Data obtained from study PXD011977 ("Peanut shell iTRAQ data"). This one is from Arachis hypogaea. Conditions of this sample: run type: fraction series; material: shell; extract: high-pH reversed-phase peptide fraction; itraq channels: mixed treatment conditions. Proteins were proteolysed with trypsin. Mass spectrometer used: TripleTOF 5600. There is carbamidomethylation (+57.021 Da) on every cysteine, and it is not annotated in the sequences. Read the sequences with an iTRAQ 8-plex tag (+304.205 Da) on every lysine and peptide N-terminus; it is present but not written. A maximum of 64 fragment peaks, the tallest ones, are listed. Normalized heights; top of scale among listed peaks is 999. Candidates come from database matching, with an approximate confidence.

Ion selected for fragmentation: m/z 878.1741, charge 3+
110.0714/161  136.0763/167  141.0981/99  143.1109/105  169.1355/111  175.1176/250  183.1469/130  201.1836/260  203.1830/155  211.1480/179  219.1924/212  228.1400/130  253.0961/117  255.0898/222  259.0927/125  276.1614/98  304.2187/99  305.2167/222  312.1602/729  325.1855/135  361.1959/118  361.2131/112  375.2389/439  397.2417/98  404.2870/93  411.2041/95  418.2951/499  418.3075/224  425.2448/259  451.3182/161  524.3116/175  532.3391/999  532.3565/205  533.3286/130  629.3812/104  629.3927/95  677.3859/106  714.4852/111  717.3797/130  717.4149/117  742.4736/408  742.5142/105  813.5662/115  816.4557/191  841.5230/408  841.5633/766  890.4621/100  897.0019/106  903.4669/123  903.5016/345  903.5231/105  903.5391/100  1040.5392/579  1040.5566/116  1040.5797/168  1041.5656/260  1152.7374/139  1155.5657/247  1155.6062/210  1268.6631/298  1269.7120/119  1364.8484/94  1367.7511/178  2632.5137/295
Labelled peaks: y1 at 175.1176; y2 at 276.1614; y3 at 375.2389; y6 at 717.3797; y7 at 816.4557; y8 at 903.5016; y9 at 1040.5566; y10 at 1155.5657; y11 at 1268.6631; y12 at 1367.7511; b1 at 418.2951; b2 at 532.3391; b3 at 629.3927; b4 at 742.4736; b10 at 1364.8484; a4 at 714.4852; NPL internal at 325.1855; immonium H at 110.0714
Rank 1: INPLVPVDLVIDHSVQVDVTR (prob. 99%)
Precursor error: +3.9 ppm | Explained intensity: 35% | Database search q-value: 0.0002 | Residues whose order the peaks leave open: V5-L9, Q16-D18